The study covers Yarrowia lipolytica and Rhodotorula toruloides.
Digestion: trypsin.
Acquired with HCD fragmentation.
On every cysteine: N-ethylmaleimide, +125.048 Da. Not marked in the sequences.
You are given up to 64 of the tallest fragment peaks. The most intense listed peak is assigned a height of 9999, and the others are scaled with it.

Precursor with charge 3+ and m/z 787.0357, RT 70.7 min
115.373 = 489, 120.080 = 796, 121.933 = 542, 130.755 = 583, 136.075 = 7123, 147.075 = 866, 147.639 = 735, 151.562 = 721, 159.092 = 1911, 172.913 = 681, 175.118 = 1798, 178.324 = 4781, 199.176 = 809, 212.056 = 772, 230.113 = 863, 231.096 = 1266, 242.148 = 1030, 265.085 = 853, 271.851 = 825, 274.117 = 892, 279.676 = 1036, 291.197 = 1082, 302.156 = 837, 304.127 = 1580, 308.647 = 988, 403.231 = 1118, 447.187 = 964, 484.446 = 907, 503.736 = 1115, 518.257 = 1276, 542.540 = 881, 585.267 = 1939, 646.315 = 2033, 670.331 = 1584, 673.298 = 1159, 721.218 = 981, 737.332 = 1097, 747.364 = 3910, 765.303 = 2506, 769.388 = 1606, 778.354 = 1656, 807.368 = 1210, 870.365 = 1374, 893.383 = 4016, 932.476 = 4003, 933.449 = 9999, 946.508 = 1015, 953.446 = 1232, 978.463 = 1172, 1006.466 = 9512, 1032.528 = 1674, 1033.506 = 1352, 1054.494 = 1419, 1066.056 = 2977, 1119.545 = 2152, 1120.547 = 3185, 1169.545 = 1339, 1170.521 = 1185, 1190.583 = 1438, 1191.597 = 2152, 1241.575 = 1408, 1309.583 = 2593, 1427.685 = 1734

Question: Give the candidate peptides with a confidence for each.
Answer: RANDSEYGLYASVWTQDIDR (prob. 0.99)

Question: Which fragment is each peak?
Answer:
- 136.075: immonium Y
- 159.092: immonium W
- 175.118: y1
- 230.113: internal-TQ
- 403.231: y3
- 447.187: b8^2
- 503.736: b9^2
- 518.257: y4
- 585.267: b10^2
- 646.315: y5
- 673.298: b6
- 747.364: y6
- 893.383: b8
- 933.449: y7
- 978.463: a9
- 1006.466: b9
- 1032.528: y8
- 1119.545: y9
- 1169.545: b10
- 1190.583: y10
- 1309.583: b12-18

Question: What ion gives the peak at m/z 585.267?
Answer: mz=585.267; ion=b10^2; description=the first 10 residues (RANDSEYGLY), charge 2+

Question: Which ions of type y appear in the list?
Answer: y1, y3, y4, y5, y6, y7, y8, y9 and y10.

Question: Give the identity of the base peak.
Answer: m/z 933.449 is y7: the last 7 residues (WTQDIDR), charge 1+.

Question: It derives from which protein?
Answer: Aldehyde dehydrogenase (Rt10032_c14g5361, A0A511KPA0, Rhodotorula toruloides), residues 400 to 419; number of other genes with the same peptide: 2.